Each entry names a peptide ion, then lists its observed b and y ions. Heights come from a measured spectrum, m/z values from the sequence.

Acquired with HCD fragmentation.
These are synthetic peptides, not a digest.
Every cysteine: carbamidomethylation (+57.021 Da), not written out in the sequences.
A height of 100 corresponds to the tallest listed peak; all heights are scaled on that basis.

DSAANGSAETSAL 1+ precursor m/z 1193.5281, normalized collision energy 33
- 345.140 | 100 (b4)
- 459.183 | 90 (b5)
- 274.103 | 68 (b3)
- 516.205 | 58 (b6)
- 603.237 | 57 (b7)
- 674.274 | 44 (b8)
- 803.317 | 30 (b9)
- 391.219 | 20 (y4)
- 904.364 | 19 (b10)
- 203.139 | 15 (y2)
- 203.066 | 14 (b2)
- 290.171 | 9 (y3)
- 849.395 | 9 (y9)
- 520.261 | 8 (y5)

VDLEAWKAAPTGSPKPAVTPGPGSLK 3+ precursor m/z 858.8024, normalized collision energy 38
- 655.377 | 100 (y7)
- 1023.583 | 37 (y11)
- 501.303 | 34 (y5)
- 215.103 | 24 (b2)
- 558.325 | 22 (y6)
- 756.425 | 20 (y8)
- 328.187 | 15 (b3)
- 528.266 | 15 (b5)
- 457.243 | 12 (b8++)
- 147.113 | 9 (y1)
- 795.946 | 8 (y17++)
- 913.478 | 8 (b8)
- 984.515 | 8 (b9)
- 260.197 | 7 (y2)
- 714.346 | 7 (b6)
- 1248.731 | 7 (y13)
- 855.493 | 6 (y9)
- 926.531 | 6 (y10)
- 347.229 | 5 (y3)
- 1590.885 | 4 (y17)
- 404.250 | 3 (y4)
- 512.295 | 3 (y11++)
- 831.465 | 3 (y18++)
- 866.983 | 3 (y19++)
- 576.343 | 2 (y12++)
- 842.441 | 2 (b7)
- 931.031 | 2 (y20++)
- 1151.678 | 2 (y12)
- 1326.669 | 1 (b13)
- 1392.785 | 1 (y15)

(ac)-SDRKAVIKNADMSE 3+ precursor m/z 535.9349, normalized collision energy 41
- 148.060 | 100 (y1)
- 235.092 | 56 (y2)
- 699.378 | 44 (b6)
- 812.462 | 27 (b7)
- 600.310 | 24 (b5)
- 529.273 | 22 (b4)
- 563.322 | 15 (b10++)
- 620.836 | 12 (b11++)
- 401.178 | 10 (b3)
- 527.804 | 10 (b9++)
- 300.659 | 9 (b5++)
- 470.782 | 9 (b8++)
- 940.557 | 8 (b8)

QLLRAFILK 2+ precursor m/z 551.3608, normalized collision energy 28
- 842.525 | 100 (b7)
- 955.609 | 75 (b8)
- 147.113 | 65 (y1)
- 260.197 | 54 (y2)
- 729.441 | 30 (b6)
- 365.224 | 14 (b6++)
- 860.572 | 14 (y7)
- 421.766 | 13 (b7++)
- 973.656 | 9 (y8)
- 373.281 | 7 (y3)
- 242.150 | 6 (b2)
- 478.308 | 5 (b8++)
- 487.331 | 4 (y8++)
- 591.386 | 4 (y5)
- 747.488 | 4 (y6)
- 511.335 | 3 (b4)
- 582.372 | 3 (b5)
- 520.349 | 2 (y4)

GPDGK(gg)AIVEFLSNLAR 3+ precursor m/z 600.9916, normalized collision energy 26
- 560.315 | 100 (y5)
- 673.399 | 42 (y6)
- 820.468 | 34 (y7)
- 753.389 | 25 (b7)
- 949.510 | 22 (y8)
- 564.788 | 20 (b10++)
- 473.283 | 19 (y4)
- 981.500 | 18 (b9)
- 491.254 | 16 (b9++)
- 852.457 | 16 (b8)
- 1128.568 | 13 (b10)
- 410.737 | 10 (y7++)
- 426.732 | 9 (b8++)
- 246.156 | 8 (y2)
- 621.330 | 8 (b11++)
- 337.203 | 7 (y6++)
- 640.305 | 7 (b6)
- 569.268 | 6 (b5)
- 359.240 | 5 (y3)
- 377.198 | 5 (b7++)
- 175.119 | 4 (y1)
- 524.793 | 4 (y9++)
- 1048.579 | 4 (y9)
- 270.108 | 3 (b3)
- 475.259 | 3 (y8++)
- 664.846 | 3 (b12++)
- 823.947 | 3 (y14++)
- 766.433 | 2 (y13++)
- 778.409 | 2 (b14++)
- 155.081 | 1 (b2)
- 280.661 | 1 (y5++)
- 721.867 | 1 (b13++)

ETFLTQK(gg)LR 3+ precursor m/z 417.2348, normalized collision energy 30
- 530.341 | 100 (y3)
- 759.447 | 66 (y5)
- 288.203 | 62 (y2)
- 658.399 | 54 (y4)
- 175.119 | 36 (y1)
- 380.227 | 32 (y5++)
- 872.531 | 12 (y6)
- 436.769 | 10 (y6++)
- 329.703 | 9 (y4++)
- 378.166 | 6 (b3)
- 231.098 | 5 (b2)
- 265.674 | 5 (y3++)
- 510.303 | 4 (y7++)

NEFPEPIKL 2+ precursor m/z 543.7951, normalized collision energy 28
- 696.429 | 100 (y6)
- 244.093 | 67 (b2)
- 843.497 | 59 (y7)
- 391.161 | 44 (b3)
- 470.334 | 36 (y4)
- 260.197 | 19 (y2)
- 348.718 | 17 (y6++)
- 422.252 | 11 (y7++)
- 599.376 | 5 (y5)
- 827.393 | 3 (b7)
- 132.102 | 2 (y1)
- 617.257 | 2 (b5)
- 972.540 | 2 (y8)
- 300.192 | 1 (y5++)

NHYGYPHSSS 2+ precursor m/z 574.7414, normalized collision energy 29
- 252.109 | 100 (b2)
- 514.226 | 57 (y5)
- 897.374 | 54 (y8)
- 435.188 | 38 (b7++)
- 635.257 | 26 (b5)
- 415.172 | 24 (b3)
- 734.310 | 24 (y7)
- 478.704 | 22 (b8++)
- 517.720 | 21 (y9++)
- 732.310 | 18 (b6)
- 417.173 | 9 (y4)
- 677.289 | 9 (y6)
- 869.369 | 8 (b7)
- 472.194 | 7 (b4)
- 522.220 | 5 (b9++)
- 280.114 | 4 (y3)
- 366.659 | 2 (b6++)
- 193.082 | 1 (y2)

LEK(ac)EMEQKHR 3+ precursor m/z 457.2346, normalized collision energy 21
- 564.285 | 100 (y8++)
- 628.806 | 56 (y9++)
- 243.134 | 18 (b2)
- 479.232 | 14 (y7++)
- 414.711 | 8 (y6++)
- 312.178 | 6 (y2)
- 284.669 | 5 (y4++)
- 413.239 | 5 (b3)
- 175.119 | 4 (y1)
- 440.273 | 3 (y3)
- 542.282 | 3 (b4)
- 156.593 | 2 (y2++)
- 568.331 | 2 (y4)
- 349.191 | 1 (y5++)
- 598.292 | 1 (b9++)
- 673.323 | 1 (b5)
- 697.374 | 1 (y5)
- 802.365 | 1 (b6)
- 828.414 | 1 (y6)

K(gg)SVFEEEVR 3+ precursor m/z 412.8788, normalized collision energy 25
- 532.273 | 100 (y4)
- 429.246 | 82 (b3)
- 661.315 | 73 (y5)
- 403.230 | 49 (y3)
- 808.384 | 39 (y6)
- 576.314 | 37 (b4)
- 274.187 | 33 (y2)
- 175.119 | 21 (y1)
- 330.177 | 19 (b2)
- 404.695 | 19 (y6++)
- 705.357 | 17 (b5)
- 834.399 | 4 (b6)
- 353.182 | 2 (b5++)
- 288.661 | 1 (b4++)

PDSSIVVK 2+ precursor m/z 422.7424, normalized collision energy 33
- 747.425 | 100 (y7)
- 147.113 | 96 (y1)
- 246.181 | 74 (y2)
- 632.398 | 52 (y6)
- 213.087 | 51 (b2)
- 500.235 | 48 (b5)
- 300.119 | 45 (b3)
- 345.250 | 42 (y3)
- 387.151 | 42 (b4)
- 599.304 | 19 (b6)
- 545.366 | 11 (y5)
- 458.334 | 8 (y4)

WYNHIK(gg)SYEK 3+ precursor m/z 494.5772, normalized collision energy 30
- 648.323 | 100 (y9++)
- 526.251 | 56 (y4)
- 566.791 | 55 (y8++)
- 509.769 | 52 (y7++)
- 147.113 | 42 (y1)
- 768.389 | 38 (y5)
- 881.473 | 22 (y6)
- 276.155 | 18 (y2)
- 439.219 | 16 (y3)
- 668.309 | 12 (b9++)
- 714.336 | 12 (b5)
- 1018.532 | 9 (y7)
- 441.240 | 6 (y6++)
- 601.252 | 5 (b4)
- 350.150 | 4 (b2)
- 384.698 | 1 (y5++)
- 478.741 | 1 (b6++)

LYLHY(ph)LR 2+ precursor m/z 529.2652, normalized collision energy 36
- 334.649 | 100 (y4++)
- 668.292 | 88 (y4)
- 781.376 | 63 (y5)
- 531.233 | 49 (y3)
- 391.191 | 26 (y5++)
- 277.155 | 25 (b2)
- 175.119 | 17 (y1)
- 944.439 | 13 (y6)
- 472.723 | 12 (y6++)
- 288.203 | 11 (y2)
- 770.327 | 2 (b5)
- 527.298 | 1 (b4)

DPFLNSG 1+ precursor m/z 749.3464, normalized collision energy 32
- 360.155 | 100 (b3)
- 213.087 | 25 (b2)
- 473.239 | 22 (b4)
- 277.114 | 14 (y3)
- 587.282 | 9 (b5)
- 390.198 | 3 (y4)
- 674.314 | 3 (b6)
- 163.071 | 2 (y2)
- 634.320 | 2 (y6)